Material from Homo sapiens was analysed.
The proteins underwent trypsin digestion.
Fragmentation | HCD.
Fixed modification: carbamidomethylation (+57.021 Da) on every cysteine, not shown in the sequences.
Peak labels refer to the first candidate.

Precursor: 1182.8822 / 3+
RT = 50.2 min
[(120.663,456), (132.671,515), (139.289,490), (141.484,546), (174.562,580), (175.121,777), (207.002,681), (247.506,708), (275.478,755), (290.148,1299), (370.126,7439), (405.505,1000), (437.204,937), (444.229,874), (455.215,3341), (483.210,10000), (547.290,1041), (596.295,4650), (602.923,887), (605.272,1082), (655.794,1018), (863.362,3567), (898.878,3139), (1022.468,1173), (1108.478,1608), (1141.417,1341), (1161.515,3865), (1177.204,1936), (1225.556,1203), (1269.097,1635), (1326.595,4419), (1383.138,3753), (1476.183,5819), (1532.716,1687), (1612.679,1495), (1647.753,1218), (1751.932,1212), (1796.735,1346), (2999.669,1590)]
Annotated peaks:
483.210,b4
370.126,b3
1476.183,y27^2
596.295,b5
1326.595,y24^2
1161.515,y21^2
1383.138,y25^2
863.362,y15^2
455.215,a4
898.878,y16^2
1177.204,precursor-17^3
1532.716,y28^2
1269.097,y23^2
1108.478,y9
1796.735,y16
290.148,y2
1225.556,y22^2
605.272,y10^2
547.290,y4
655.794,y11^2
175.121,y1
Assignment: [Gln->pyro-Glu]-QEELLGELDSKPDTVIANGEDTTSSEEEKEDR 0.99
Precursor error: +6.5 ppm; Matched intensity: 80%; Bond coverage: 16 of 31; Protein match: Unconventional prefoldin RPB5 interactor 1 (URI1, O94763); Species: Homo sapiens; Observed mass: 3545.625 Da; Order not fixed by the main ion series: Q1-E3, G6-E7, P12-I16, N18-D21, S24-E28, K29-E30